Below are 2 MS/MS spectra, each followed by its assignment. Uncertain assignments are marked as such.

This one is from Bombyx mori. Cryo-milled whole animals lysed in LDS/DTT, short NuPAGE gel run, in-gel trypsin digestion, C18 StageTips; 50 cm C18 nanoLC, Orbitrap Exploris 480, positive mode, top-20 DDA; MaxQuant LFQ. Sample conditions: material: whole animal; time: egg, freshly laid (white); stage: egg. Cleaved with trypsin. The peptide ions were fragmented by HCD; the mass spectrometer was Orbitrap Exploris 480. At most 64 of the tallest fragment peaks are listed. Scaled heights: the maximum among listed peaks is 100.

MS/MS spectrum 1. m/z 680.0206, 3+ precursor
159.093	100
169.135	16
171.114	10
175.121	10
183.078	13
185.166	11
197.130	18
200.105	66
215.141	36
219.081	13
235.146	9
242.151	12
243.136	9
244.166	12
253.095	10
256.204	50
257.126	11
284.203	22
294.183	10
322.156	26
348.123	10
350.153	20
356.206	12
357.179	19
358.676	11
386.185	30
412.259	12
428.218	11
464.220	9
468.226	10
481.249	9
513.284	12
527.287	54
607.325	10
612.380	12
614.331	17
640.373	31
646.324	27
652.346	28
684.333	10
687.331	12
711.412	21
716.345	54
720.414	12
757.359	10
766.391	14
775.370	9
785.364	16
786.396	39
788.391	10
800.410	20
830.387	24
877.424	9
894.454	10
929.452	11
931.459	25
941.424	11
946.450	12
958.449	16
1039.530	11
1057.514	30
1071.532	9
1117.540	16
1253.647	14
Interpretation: (+57.02)-ILQDIAQQLQNPNNM(+15.99)PK
Assignment confidence: 80%
Next best: (+57.02)-ILQDIAQQLQNPNNMP(+15.99)K, probability 5%; none of these, probability 15%
Marked peaks for the leading candidate: y2 244.166; y6 716.345; y6++ 358.676; y7 830.387; y8 958.449; y9 1071.532; b1 171.114; b3 412.259; b4 527.287; b5 640.373; b6 711.412; y6-CH4SO 652.346; y7-CH4SO 766.391; y8-CH4SO 894.454; y8-NH3 941.424; a2 256.204; a5 612.380; int LQD 357.179; int QDIA 428.218

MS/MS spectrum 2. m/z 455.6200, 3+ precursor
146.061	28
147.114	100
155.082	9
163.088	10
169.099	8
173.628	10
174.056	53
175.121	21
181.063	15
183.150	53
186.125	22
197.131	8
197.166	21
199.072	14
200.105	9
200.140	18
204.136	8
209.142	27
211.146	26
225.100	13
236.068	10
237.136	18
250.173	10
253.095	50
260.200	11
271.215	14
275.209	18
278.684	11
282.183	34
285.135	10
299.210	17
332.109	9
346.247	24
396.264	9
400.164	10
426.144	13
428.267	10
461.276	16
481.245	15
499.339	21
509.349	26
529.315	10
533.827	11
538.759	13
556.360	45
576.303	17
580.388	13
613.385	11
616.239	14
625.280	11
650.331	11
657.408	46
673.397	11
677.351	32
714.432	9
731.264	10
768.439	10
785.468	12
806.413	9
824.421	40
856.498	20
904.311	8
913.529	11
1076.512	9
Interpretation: K(+57.02)IPIAQTGPVRK
Assignment confidence: 80%
Next best: (+57.02)-KIPIAQTGPVRK, probability 10%
Marked peaks for the leading candidate: y1 147.114; y4 499.339; y4++ 250.173; y5 556.360; y5++ 278.684; y6 657.408; y7 785.468; y8 856.498; y10++ 533.827; b2 299.210; b3 396.264; b4 509.349; b5 580.388; y7-NH3 768.439; b2-NH3 282.183; a2 271.215